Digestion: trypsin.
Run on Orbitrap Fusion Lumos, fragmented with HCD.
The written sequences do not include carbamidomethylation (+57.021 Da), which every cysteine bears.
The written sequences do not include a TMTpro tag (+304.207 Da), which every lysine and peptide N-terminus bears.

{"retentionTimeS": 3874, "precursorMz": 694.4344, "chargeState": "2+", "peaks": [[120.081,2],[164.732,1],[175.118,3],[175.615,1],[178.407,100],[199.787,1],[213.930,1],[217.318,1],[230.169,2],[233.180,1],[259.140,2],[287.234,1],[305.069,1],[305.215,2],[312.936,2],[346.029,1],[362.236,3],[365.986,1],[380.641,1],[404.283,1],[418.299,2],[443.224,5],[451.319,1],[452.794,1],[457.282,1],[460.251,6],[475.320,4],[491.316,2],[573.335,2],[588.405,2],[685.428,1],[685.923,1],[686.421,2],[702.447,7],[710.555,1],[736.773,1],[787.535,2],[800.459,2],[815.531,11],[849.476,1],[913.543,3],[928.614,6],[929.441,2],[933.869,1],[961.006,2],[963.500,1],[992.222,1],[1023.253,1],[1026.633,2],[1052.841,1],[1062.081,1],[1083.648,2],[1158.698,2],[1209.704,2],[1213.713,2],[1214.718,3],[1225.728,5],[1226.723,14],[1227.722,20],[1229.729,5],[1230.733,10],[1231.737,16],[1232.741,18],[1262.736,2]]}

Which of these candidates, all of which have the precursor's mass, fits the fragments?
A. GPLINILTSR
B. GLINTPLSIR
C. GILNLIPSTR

GILNLIPSTR, option C.

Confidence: almost certain, 99%
Assignments:
b5	815.531
b4	702.447
b6	928.614
y4	460.251
y4-NH3	443.224
b2	475.320
y1	175.118
y8	913.543
b1	362.236
y6	686.421
y7	800.459
b3	588.405
y9	1026.633
y5	573.335
whole tag	305.215
y2-NH3	259.140
a5	787.535
prec-NH3^2	685.923
prec-H2O^2	685.428